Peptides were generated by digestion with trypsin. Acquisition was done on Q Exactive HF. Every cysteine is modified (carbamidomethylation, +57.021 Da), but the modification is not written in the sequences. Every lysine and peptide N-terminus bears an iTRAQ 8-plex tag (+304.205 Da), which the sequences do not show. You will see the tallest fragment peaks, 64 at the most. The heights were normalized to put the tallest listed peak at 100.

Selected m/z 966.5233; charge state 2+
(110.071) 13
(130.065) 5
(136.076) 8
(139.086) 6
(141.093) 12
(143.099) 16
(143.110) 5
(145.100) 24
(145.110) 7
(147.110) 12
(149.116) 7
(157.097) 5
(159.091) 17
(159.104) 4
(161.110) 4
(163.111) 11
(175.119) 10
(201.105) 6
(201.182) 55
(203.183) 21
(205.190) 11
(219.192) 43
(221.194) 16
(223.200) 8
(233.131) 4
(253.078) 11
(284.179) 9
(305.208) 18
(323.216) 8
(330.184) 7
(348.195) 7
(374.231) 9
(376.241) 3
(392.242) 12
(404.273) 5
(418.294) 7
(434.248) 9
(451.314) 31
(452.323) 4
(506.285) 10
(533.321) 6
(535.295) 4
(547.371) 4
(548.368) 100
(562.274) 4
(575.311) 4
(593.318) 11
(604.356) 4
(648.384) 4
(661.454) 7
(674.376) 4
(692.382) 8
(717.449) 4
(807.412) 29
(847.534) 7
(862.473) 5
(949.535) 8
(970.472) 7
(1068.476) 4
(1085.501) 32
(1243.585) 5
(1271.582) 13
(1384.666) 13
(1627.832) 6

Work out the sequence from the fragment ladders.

With m/z 966.5233 and charge 2+, the precursor has a neutral mass of 1931.032 Da.

The y ladder begins at 19.018 (water plus a proton) and is read from the C-terminus:
y1 451.314: +432.296 = K(+304.21)
y2 548.368: +97.054 = P
y3 661.454: +113.086 = L/I
y4 847.534: +186.080 = W
How far from the last y ion to MH+? 1084.51 = a gap of unknown composition

b ladder as read from the N-terminus, with a proton (1.007) as the base:
b1 392.242: +391.235 = S with the terminal +304.21
b2 506.285: +114.043 = N
b3 593.318: +87.033 = S
b4 692.382: +99.064 = V
b5 807.412: +115.030 = D
b6 970.472: +163.060 = Y
b7 1085.501: +115.029 = D
b8 1271.582: +186.081 = W
b9 1384.666: +113.084 = L/I
From the final b ion to the full peptide (MH+, water subtracted): 529.36 = a gap that could be K(+304.21) + P

The peptide in the match is SNSVDYDWLPK, at 1931.025 Da by calculation. These steps cannot tell L from I.

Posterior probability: 0.99
Ion assignments: 136.076 -> Imm-Y, 159.091 -> Imm-W, 392.242 -> b1+, 451.314 -> y1+, 506.285 -> b2+, 548.368 -> y2+, 575.311 -> b3-H2O+, 593.318 -> b3+, 661.454 -> y3+, 674.376 -> b4-H2O+, 692.382 -> b4+, 807.412 -> b5+, 847.534 -> y4+, 970.472 -> b6+, 1068.476 -> b7-NH3+, 1085.501 -> b7+, 1243.585 -> a8+, 1271.582 -> b8+, 1384.666 -> b9+